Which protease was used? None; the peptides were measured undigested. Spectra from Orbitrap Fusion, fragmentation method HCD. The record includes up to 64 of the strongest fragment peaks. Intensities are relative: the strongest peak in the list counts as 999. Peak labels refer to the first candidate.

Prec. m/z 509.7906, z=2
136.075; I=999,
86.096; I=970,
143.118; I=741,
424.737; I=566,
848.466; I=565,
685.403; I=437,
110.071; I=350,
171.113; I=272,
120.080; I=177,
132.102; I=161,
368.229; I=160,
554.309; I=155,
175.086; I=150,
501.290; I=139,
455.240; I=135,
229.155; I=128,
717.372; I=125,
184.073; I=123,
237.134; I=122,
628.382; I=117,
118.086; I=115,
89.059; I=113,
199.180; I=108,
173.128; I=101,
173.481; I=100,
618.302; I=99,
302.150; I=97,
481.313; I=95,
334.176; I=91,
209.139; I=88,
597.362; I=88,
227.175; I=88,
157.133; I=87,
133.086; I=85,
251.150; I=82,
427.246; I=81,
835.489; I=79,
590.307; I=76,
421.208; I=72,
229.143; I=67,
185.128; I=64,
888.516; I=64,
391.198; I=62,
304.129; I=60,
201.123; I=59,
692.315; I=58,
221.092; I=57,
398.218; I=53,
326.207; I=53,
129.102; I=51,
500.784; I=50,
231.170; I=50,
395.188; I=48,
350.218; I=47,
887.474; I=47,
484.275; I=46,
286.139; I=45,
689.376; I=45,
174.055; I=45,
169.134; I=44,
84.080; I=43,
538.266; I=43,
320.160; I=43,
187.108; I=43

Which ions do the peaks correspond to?
Imm-L/I 86.096, Imm-H 110.071, Imm-F 120.080, y(1) 132.102, Imm-Y 136.075, a(2) 143.118, b(2) 171.113, int. HV-CO 209.139, int. YG 221.092, y(2) 231.170, int. HV 237.134, int. LH 251.150, b(3) 334.176, y(3)-H2O 350.218, y(3) 368.229, b(4) 391.198, int. FLH 398.218, y(7)^2 424.737, int. GFLH 455.240, y(4) 481.313, prec-H2O^2 500.784, b(5) 538.266, y(5) 628.382, y(6) 685.403, y(7) 848.466, b(8) 887.474

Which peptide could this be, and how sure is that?
GLYGFLHVI
Reliability: 0.99

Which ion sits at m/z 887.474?
That peak, m/z 887.474, is b(8): the first 8 residues (GLYGFLHV), charge 1+.

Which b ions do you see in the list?
b2, b3, b4, b5 and b8.

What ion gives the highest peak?
m/z 136.075 is labelled Imm-Y, which refers to the immonium ion of tyrosine.

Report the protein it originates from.
Active breakpoint cluster region-related protein (ABR, Q12979), residues 501 to 509.